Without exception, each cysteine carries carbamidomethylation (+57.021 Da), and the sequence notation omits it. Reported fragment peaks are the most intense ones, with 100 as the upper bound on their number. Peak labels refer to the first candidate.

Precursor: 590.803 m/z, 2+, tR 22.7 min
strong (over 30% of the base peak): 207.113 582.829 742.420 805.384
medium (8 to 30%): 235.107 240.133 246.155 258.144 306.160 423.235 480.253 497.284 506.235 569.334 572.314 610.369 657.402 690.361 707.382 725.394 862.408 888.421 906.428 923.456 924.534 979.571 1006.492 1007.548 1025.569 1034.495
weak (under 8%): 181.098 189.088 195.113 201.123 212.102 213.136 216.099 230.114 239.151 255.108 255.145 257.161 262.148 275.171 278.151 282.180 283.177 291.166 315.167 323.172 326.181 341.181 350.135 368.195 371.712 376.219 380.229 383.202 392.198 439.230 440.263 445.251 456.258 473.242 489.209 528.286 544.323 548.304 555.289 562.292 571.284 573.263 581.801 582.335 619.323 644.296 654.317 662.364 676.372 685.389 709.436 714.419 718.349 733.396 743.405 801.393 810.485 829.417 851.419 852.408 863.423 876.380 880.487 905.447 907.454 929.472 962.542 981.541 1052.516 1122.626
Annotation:
275.171  y2 +QK
376.219  y3 +T
562.292  y5 +AD
235.107  b2 +SF
350.135  b3 +D
506.235  b4 +R
619.323  b5 +I
690.361  b6 +A
805.384  b7 +D
906.428  b8 +T
1034.495  b9 +Q
257.161  y2-H2O
258.144  y2-NH3
473.242  y4-H2O
929.472  y8-NH3
489.209  b4-NH3
888.421  b8-H2O
207.113  a2
662.364  a6
1006.492  a9
581.801  prec-H2O++
456.258  int. DRIA
Candidates:
1) SFDRIADTQK: high, 99%
PTMs: none; Explained intensity: 38%; Backbone bonds with an ion: 8 of 9; Protein match: Paraflagellar rod protein 2C (LMXM_16_1430, E9AQV6); Position in protein: 333-342; Measured neutral mass: 1179.591 Da; Order taken from the database: S1-F2

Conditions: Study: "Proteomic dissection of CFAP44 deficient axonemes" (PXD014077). The sample comes from Leishmania mexicana MHOM/GT/2001/U1103. Recorded for this sample: strain: MHOM/GT/2001/U1103 Cas9 T7; material: flagellar skeletons (axonemes) of promastigotes; genotype: parental (Cas9 T7); extract: detergent- and salt-insoluble flagellar skeleton fraction. The protease here was trypsin. Instrument: Q Exactive; fragmentation: HCD.